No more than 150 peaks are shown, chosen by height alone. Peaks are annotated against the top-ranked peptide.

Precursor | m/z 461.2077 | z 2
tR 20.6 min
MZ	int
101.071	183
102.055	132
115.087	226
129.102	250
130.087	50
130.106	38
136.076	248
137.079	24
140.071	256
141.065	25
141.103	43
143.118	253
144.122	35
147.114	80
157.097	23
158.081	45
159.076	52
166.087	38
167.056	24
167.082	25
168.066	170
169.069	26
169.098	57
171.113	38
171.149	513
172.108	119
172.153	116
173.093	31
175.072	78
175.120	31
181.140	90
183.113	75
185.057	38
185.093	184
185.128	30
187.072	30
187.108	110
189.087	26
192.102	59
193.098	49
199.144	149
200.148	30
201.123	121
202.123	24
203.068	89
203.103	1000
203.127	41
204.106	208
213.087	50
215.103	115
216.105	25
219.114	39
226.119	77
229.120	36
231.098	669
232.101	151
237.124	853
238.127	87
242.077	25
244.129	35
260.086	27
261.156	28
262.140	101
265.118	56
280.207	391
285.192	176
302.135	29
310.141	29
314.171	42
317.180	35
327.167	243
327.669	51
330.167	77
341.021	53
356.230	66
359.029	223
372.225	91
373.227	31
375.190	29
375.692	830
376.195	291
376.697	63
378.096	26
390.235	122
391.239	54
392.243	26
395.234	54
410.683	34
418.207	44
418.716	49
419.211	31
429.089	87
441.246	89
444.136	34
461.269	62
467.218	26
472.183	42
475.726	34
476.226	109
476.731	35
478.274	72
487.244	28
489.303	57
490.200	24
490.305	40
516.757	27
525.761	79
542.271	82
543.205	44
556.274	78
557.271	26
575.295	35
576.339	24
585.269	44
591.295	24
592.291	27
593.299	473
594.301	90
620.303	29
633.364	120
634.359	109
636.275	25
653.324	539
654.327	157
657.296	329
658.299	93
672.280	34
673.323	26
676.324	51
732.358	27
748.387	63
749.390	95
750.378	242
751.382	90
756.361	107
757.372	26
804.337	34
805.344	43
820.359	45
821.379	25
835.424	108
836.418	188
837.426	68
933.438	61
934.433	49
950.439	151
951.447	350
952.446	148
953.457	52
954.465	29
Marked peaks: [(181.14, "y1"), (280.21, "y2"), (395.23, "y3"), (542.27, "y4"), (657.30, "y5"), (820.36, "y6"), (410.68, "y6++"), (265.12, "b2"), (478.27, "y4-CH4SO"), (593.30, "y5-CH4SO"), (756.36, "y6-CH4SO"), (237.12, "a2"), (136.08, "imm Y"), (137.08, "imm Y 13C"), (238.13, "a2 13C"), (594.30, "y5-CH4SO 13C"), (658.30, "y5 13C")]
Sequence: TYDM(ox)DVR(+6)
P(correct): 0.90
Mods: oxidation on M4 and a heavy SILAC label on R7
Molecular formula: C31[13C]6H58N10O15S
Monoisotopic mass: 920.4005 Da
Precursor error: +0.4 ppm
Matched intensity: 19%
Source protein: Gamma-tubulin complex component 6 (TUBGCP6, Q96RT7)
Residues the ladder does not order: none

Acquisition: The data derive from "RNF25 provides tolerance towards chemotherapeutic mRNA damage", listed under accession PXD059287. In terms of species, the sample is from Homo sapiens. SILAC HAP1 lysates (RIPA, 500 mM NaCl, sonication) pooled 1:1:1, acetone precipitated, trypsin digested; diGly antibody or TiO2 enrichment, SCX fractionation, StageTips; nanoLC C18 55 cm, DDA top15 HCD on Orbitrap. Experimental condition: strain: HAP1; material: cells; dose: 5 µM; time: 4 hours; extract: diGly (ubiquitin remnant) peptide enrichment. Digested with trypsin. Run on Q Exactive Plus, fragmented with HCD.